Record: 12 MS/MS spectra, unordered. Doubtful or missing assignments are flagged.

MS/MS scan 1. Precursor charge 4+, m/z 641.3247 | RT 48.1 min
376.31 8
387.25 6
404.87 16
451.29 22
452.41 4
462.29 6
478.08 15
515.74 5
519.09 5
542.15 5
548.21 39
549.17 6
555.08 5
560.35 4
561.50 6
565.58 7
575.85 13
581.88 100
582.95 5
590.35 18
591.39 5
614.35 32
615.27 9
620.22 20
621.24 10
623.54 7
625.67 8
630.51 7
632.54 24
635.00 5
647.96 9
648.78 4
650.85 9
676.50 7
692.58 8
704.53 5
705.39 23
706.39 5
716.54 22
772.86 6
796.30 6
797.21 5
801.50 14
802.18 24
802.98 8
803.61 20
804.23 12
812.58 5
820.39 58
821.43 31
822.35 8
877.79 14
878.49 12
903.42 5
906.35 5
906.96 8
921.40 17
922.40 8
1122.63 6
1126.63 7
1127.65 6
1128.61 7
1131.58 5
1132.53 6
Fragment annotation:
- y4++, 404.87
- y1+, 451.29
- y1+ 13C, 452.41
- y5++, 462.29
- y10+++, 478.08
- y12+++, 548.21
- y13+++, 581.88
- b3+, 590.35
- b3+ 13C, 591.39
- y2+, 614.35
- y2+ 13C, 615.27
- y14+++, 620.22
- b9++, 635.00
- y9++, 647.96
- b4+, 705.39
- b4+ 13C, 706.39
- y10++, 716.54
- y11++, 772.86
- b5+ or b13++, 820.39
- b14++, 877.79
- b6-H2O+, 903.42
- b6+, 921.40
- b6+ 13C, 922.40
- b8+, 1131.58
Putative peptide: [TMTpro]-GLDDDTPLHDAANN[Deamidated]GHYK[TMTpro] (0.90) or [TMTpro]-GLDDDTPLHDAAN[Deamidated]NGHYK[TMTpro] (0.05)
Error: +2.1 ppm | Organism: Homo sapiens | Order not shown by the fragments: G1-D3, D10-N13, G15-H16

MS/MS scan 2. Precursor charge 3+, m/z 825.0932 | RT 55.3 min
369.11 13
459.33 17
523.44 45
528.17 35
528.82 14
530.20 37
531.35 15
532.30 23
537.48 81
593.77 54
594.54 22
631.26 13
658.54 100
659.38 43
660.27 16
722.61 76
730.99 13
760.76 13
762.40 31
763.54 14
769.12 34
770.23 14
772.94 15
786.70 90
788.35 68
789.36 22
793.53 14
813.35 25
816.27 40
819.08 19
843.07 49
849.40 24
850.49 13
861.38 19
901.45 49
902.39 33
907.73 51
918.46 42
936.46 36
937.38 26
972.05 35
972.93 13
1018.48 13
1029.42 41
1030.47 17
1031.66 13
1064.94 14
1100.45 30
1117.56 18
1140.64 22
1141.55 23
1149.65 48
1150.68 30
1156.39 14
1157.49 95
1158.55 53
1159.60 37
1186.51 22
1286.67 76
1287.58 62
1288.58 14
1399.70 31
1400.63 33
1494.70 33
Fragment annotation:
- y4+, 459.33
- y5+, 530.20
- y5+ 13C, 531.35
- b2+, 532.30
- b7++, 537.48
- b8++, 593.77
- b9++, 658.54
- b10++, 722.61
- b4+, 762.40
- b4+ 13C, 763.54
- y13++, 769.12
- b11++, 786.70
- y7+, 788.35
- y7+ 13C, 789.36
- prec-H2O+++, 819.08
- b12++, 843.07
- b5+, 849.40
- b5+ 13C, 850.49
- y8+, 901.45
- y8+ 13C, 902.39
- b13++, 907.73
- b6-H2O+, 918.46
- b6+, 936.46
- b6+ 13C, 937.38
- b14++, 972.05
- y9+, 1029.42
- y9+ 13C, 1030.47
- b16++, 1064.94
- b17++, 1100.45
- b18-H2O++ or y10-NH3+, 1140.64
- b18++, 1149.65
- y10+, 1157.49
- y10+ 13C, 1158.55
- b8+, 1186.51
- y11+, 1286.67
- y11+ 13C, 1287.58
- y12+, 1399.70
- y12+ 13C, 1400.63
Putative peptide: [TMTpro]-QVTESSHLEQQLEEANAVR picked at isotope +1 (0.95)
Organism: Homo sapiens | Order not shown by the fragments: Q1-V2, T3-E4

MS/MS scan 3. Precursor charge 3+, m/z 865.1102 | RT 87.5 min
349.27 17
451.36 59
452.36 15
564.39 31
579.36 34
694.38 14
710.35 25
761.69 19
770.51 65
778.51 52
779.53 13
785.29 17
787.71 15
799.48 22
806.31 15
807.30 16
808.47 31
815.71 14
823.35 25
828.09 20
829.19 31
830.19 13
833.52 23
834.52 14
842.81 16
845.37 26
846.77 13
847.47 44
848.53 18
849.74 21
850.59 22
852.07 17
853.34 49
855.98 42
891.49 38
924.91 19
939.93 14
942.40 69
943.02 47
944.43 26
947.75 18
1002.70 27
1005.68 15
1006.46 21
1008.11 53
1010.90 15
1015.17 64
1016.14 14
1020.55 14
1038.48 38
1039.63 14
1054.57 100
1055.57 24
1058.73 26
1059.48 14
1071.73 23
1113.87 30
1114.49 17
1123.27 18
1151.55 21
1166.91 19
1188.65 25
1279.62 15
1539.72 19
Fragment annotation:
- y3+, 349.27
- y5+, 579.36
- y6+, 710.35
- y13++, 770.51
- b11++ or b5+, 778.51
- y7+, 823.35
- y14++, 852.07
- b6+, 891.49
- b14++, 942.40
- b15++, 1008.11
- y9-H2O+, 1020.55
- y9+, 1038.48
- y9+ 13C, 1039.63
- b7+, 1054.57
- b7+ 13C, 1055.57
- b16++, 1058.73
- b17++, 1123.27
- y10+ or b8+, 1151.55
- b18++, 1166.91
- y11+, 1279.62
- y13+, 1539.72
Putative peptide: [TMTpro]-TN[Deamidated]GVTLYPYQISQLMTESSR (0.75)

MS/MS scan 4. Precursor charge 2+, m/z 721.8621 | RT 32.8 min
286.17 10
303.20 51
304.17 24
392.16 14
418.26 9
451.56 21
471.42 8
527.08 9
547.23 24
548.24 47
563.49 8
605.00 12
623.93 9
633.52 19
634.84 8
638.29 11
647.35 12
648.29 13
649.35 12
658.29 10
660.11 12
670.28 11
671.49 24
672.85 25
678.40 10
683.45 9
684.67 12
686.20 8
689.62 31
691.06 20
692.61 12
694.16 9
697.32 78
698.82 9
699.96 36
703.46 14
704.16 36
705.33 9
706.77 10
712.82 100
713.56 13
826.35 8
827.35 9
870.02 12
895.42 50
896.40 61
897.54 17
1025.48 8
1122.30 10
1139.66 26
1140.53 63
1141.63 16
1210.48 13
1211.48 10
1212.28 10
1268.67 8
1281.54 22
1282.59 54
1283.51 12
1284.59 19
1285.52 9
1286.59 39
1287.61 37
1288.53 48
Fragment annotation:
- y3-NH3+, 286.17
- y3+, 303.20
- b1+, 392.16
- y4+, 418.26
- y5+, 547.23
- prec-H2O++, 712.82
- b6+, 895.42
- b8+, 1139.66
- b9+, 1210.48
- b9+ 13C, 1211.48
Putative peptide: [TMTpro]-SSTSIDEDAGR picked at isotope +1 (0.75) or [TMTpro]-LERGSAC[Methylthio]SNR (0.05)

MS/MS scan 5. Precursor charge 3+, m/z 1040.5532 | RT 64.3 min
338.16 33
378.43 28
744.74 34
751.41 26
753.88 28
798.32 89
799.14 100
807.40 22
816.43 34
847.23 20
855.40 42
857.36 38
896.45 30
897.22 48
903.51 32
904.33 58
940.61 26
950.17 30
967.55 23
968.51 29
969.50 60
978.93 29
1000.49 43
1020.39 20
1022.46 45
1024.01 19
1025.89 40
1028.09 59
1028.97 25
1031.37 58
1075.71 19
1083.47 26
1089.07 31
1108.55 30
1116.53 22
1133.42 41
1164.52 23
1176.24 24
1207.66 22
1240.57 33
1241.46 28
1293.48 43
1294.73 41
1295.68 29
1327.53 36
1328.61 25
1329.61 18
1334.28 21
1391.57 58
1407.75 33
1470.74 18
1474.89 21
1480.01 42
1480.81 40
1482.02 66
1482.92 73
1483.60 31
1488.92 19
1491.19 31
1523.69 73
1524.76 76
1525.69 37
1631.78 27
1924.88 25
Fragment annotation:
- y2+, 338.16
- b4-NH3+, 751.41
- b9++, 798.32
- b10++, 847.23
- y7+, 855.40
- b5+ or b11++, 896.45
- y15++, 978.93
- y17++, 1083.47
- b15++, 1089.07
- y19++, 1176.24
- y11+, 1240.57
- y11+ 13C, 1241.46
- y12+, 1327.53
- y12+ 13C, 1328.61
- b21++, 1391.57
- y14+, 1523.69
- y14+ 13C, 1524.76
Putative peptide: [TMTpro]-FTSQQGPIK[TMTpro]PVSPNSSPFGTDYR picked at isotope +1 (0.80) or [TMTpro]-FTSQ[Deamidated]QGPIK[TMTpro]PVSPNSSPFGTDYR (0.05)
Organism: Homo sapiens

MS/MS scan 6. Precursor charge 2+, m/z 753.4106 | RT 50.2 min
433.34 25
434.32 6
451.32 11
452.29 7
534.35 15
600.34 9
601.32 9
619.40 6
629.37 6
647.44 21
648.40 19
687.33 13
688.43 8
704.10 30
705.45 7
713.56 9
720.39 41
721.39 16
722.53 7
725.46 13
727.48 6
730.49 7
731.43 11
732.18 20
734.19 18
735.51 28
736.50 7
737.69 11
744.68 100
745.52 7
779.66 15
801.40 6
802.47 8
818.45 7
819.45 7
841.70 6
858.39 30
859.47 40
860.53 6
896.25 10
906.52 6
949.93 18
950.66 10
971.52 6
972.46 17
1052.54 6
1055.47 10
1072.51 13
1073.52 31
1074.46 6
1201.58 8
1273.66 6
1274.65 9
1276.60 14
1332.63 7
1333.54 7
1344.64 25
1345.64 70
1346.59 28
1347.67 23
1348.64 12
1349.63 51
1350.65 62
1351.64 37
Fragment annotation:
- b1+, 433.34
- y1+, 451.32
- b2+, 534.35
- y2+, 600.34
- a3+, 619.40
- b3-H2O+, 629.37
- b3+, 647.44
- y3+, 687.33
- y3+ 13C, 688.43
- b5+, 818.45
- y5+, 858.39
- y6+, 971.52
- y7+, 1072.51
Putative peptide: [TMTpro]-QTIGNSC[Methylthio]K[TMTpro] picked at isotope +1 (0.95)
Organism: Homo sapiens | Order not shown by the fragments: G4-N5

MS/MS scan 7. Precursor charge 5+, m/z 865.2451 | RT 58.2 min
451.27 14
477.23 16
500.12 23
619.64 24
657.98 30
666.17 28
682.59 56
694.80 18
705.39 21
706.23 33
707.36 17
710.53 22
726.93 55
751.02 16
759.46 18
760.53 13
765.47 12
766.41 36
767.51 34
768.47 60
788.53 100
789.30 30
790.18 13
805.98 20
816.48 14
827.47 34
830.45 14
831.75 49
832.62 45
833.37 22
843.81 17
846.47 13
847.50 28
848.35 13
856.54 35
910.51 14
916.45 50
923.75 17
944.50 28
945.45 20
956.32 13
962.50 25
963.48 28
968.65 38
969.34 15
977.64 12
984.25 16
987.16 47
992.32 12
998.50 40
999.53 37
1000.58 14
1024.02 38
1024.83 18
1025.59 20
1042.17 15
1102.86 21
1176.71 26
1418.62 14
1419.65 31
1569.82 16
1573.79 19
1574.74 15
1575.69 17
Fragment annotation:
- y8++, 451.27
- b7++, 682.59
- y6+, 759.46
- b9++, 788.53
- y20+++, 827.47
- y7+, 830.45
- y15++, 831.75
- y22+++, 916.45
- b18+++, 968.65
- y24+++, 987.16
- y9+, 998.50
- y13+, 1418.62
- b9+, 1575.69
Putative peptide: [TMTpro]-EVAK[TMTpro]PTEPDEHEAK[TMTpro]ADNEPSC[Methylthio]SPAAQELLTR picked at isotope +1 (0.85)
Organism: Homo sapiens | Order not shown by the fragments: E1-E7, P8-D9, E10-H11, E12-D16, N17-E18, P19-S22, Q26-R31

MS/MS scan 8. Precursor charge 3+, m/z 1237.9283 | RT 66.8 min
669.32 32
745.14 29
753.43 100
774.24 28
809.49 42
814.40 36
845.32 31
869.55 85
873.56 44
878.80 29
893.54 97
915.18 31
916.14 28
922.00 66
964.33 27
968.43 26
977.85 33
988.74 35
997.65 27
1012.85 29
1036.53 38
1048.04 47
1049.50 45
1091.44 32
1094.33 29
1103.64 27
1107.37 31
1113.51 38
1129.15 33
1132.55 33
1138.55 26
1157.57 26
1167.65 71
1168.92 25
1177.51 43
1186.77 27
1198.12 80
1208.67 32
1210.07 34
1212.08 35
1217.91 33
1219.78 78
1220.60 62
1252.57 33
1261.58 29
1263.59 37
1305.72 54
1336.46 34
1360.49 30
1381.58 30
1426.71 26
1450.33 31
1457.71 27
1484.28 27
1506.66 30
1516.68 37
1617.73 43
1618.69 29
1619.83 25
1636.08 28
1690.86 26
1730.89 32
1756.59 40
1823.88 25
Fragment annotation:
- b11++, 753.43
- b4+, 774.24
- y4+, 814.40
- b5+, 873.56
- b13++, 878.80
- y14++, 922.00
- y17++, 1103.64
- y7+, 1177.51
- y20++, 1261.58
- y8+ or b9+, 1305.72
- y11+, 1617.73
- y11+ 13C, 1618.69
Putative peptide: [TMTpro]-NSMHVDMADEAYSIGPAPSQQSYLSM[Oxidation]EK[TMTpro] picked at isotope +1 (0.70) or [TMTpro]-N[Deamidated]SMHVDMADEAYSIGPAPSQQSYLSM[Oxidation]EK[TMTpro] (0.20)
Organism: Homo sapiens

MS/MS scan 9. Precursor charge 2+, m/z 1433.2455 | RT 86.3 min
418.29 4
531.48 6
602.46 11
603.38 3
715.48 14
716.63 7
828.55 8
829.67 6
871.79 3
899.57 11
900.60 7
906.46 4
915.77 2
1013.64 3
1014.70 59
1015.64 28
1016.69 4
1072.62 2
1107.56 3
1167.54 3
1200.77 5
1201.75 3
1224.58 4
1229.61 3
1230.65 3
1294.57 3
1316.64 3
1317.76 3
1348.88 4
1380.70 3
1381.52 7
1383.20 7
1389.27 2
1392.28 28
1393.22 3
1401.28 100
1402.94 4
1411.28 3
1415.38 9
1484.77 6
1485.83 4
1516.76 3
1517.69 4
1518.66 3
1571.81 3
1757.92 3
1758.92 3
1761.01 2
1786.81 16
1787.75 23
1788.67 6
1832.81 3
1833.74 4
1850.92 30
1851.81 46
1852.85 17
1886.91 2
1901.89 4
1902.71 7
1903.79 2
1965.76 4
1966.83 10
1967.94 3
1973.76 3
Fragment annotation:
- b1+, 418.29
- b2+, 531.48
- b3+, 602.46
- b3+ 13C, 603.38
- b4+, 715.48
- b4+ 13C, 716.63
- b5+, 828.55
- b5+ 13C, 829.67
- a6+, 871.79
- b6+, 899.57
- b6+ 13C, 900.60
- b7+, 1014.70
- b7+ 13C, 1015.64
- y10+, 1107.56
- y22++, 1167.54
- b9+, 1200.77
- b9+ 13C, 1201.75
- y13+, 1380.70
- b11+, 1484.77
- b11+ 13C, 1485.83
- y14+, 1517.69
- y14+ 13C, 1518.66
- b12+, 1571.81
- b14+, 1757.92
- b14+ 13C, 1758.92
- y17-H2O+, 1832.81
- y17-NH3+, 1833.74
- y17+, 1850.92
- y18+, 1965.76
Putative peptide: [TMTpro]-LIALLAN[Deamidated]GEFHSGEQLGETLGM[Oxidation]SR picked at isotope +1 (0.80)

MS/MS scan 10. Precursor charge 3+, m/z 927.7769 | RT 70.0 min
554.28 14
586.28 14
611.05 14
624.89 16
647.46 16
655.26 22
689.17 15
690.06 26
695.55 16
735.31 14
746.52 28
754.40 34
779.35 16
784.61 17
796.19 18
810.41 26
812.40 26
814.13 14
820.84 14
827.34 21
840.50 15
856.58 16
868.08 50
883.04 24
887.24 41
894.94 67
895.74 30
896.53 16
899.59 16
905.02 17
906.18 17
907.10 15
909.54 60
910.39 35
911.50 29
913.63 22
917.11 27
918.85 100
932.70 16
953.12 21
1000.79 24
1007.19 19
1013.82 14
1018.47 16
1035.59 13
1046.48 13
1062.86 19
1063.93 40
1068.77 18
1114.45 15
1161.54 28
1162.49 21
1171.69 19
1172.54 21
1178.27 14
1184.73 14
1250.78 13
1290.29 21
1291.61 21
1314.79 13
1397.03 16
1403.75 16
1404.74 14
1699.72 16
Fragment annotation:
- y4+, 554.28
- b8++, 624.89
- b3+, 647.46
- y5+, 655.26
- y6+, 754.40
- b4+, 784.61
- b11++, 810.41
- b12++, 868.08
- b13++, 932.70
- b14++, 1013.82
- b6+, 1018.47
- y8+, 1046.48
- b15++, 1063.93
- b16++, 1114.45
- y9+, 1161.54
- y9+ 13C, 1162.49
- b17++, 1171.69
- y11+, 1403.75
- y11+ 13C, 1404.74
Putative peptide: [TMTpro]-ITQHFSTEEIEDEYVTDYTR picked at isotope +1 (0.99)
Organism: Homo sapiens | Order not shown by the fragments: I1-Q3, F5-S6, T7-E8, I10-E11, Y18-R20

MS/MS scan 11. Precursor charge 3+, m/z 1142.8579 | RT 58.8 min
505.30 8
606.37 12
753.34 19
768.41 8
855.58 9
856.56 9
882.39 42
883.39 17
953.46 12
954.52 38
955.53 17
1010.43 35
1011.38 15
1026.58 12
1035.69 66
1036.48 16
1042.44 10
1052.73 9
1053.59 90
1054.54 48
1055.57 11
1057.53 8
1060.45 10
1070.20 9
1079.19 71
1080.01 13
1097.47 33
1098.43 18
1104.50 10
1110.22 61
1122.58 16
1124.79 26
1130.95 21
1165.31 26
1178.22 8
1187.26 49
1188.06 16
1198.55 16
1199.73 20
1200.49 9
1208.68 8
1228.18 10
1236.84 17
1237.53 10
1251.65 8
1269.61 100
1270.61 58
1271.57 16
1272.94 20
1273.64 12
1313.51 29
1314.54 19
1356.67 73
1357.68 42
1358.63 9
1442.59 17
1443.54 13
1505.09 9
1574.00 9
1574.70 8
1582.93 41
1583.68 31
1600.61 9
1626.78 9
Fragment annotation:
- y5+, 505.30
- y6+, 606.37
- y7+, 753.34
- b4+, 768.41
- b5+, 855.58
- y8+, 882.39
- y8+ 13C, 883.39
- y9+, 953.46
- b6+, 954.52
- b6+ 13C, 955.53
- y10+, 1010.43
- y10+ 13C, 1011.38
- y20-H2O++, 1026.58
- y20++, 1035.69
- b7+, 1053.59
- b7+ 13C, 1054.54
- y21++, 1079.19
- y11+, 1097.47
- y11+ 13C, 1098.43
- b8-H2O+, 1122.58
- b19++, 1165.31
- y23++, 1187.26
- y12+, 1198.55
- b20-H2O++, 1199.73
- b20++, 1208.68
- b21-H2O++ or y24-NH3++, 1228.18
- b21++, 1237.53
- b9-H2O+, 1251.65
- b9+, 1269.61
- b9+ 13C, 1270.61
- y13+, 1313.51
- y13+ 13C, 1314.54
- b10+, 1356.67
- b10+ 13C, 1357.68
- y14+, 1442.59
- y14+ 13C, 1443.54
- b28++, 1582.93
- y16+, 1600.61
Putative peptide: [TMTpro]-STFQSVVSESPQEDSAEDTSGAEM[Oxidation]TSGVSR picked at isotope +1 (0.85) or [TMTpro]-STFQSVVSESPQ[Deamidated]EDSAEDTSGAEM[Oxidation]TSGVSR (0.10)
Organism: Homo sapiens | Order not shown by the fragments: S1-Q4, S8-E9, P11-D14, S15-A16, S26-V28, S29-R30

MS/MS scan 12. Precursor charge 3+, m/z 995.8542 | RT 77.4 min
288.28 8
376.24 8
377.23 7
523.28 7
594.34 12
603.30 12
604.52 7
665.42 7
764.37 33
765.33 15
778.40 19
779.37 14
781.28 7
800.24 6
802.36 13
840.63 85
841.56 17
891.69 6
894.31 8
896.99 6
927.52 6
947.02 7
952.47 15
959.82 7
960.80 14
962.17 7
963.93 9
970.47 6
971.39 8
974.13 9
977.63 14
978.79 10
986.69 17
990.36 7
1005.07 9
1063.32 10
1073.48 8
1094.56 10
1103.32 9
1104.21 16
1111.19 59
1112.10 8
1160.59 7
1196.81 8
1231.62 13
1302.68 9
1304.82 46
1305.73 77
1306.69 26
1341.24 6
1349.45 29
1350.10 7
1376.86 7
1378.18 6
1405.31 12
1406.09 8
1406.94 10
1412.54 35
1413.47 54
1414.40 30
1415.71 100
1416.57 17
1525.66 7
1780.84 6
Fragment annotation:
- y2+, 288.28
- b1+, 376.24
- b2+, 523.28
- b3+, 594.34
- b9++, 603.30
- b4+, 665.42
- y6+, 764.37
- y6+ 13C, 765.33
- b5+, 778.40
- b13++, 840.63
- b14++, 896.99
- b15-H2O++, 952.47
- b16++, 1005.07
- y9+, 1063.32
- y19++, 1104.21
- b18++, 1111.19
- y20++, 1160.59
- y22++, 1231.62
- b10+, 1302.68
- y23++, 1304.82
- y11+, 1305.73
- y11+ 13C, 1306.69
- b22++, 1349.45
Putative peptide: [TMTpro]-AFAALPSSRPVYDIQ[Deamidated]SPDFAEELR picked at isotope +1 (0.90)
Organism: Homo sapiens | Order not shown by the fragments: P6-R9, V11-D13, P17-D18, F19-E22, L23-R24

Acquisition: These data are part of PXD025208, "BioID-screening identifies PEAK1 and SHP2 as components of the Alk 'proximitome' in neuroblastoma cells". Sample: Homo sapiens. The study used BioID proximity labelling to identify proteins near the receptor tyrosine kinase ALK in neuroblastoma cells. Cells expressing inducible ALK-BirA* fusions were stimulated with ALKAL ligands with or without the ALK inhibitor lorlatinib. Biotinylated proteins were pulled down and quantified by TMT multiplexing. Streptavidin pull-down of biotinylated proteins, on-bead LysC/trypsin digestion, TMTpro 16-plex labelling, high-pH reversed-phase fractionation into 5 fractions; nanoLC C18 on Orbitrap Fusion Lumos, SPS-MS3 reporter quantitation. Sample details: strain: neuroblastoma cell line expressing inducible ALK-BirA*; material: cells; extract: streptavidin pull-down of biotinylated proteins. Digest: trypsin. The instrument was Orbitrap Fusion Lumos, and the fragmentation method was CID. The fragment scans are low resolution (about ±0.5 m/z).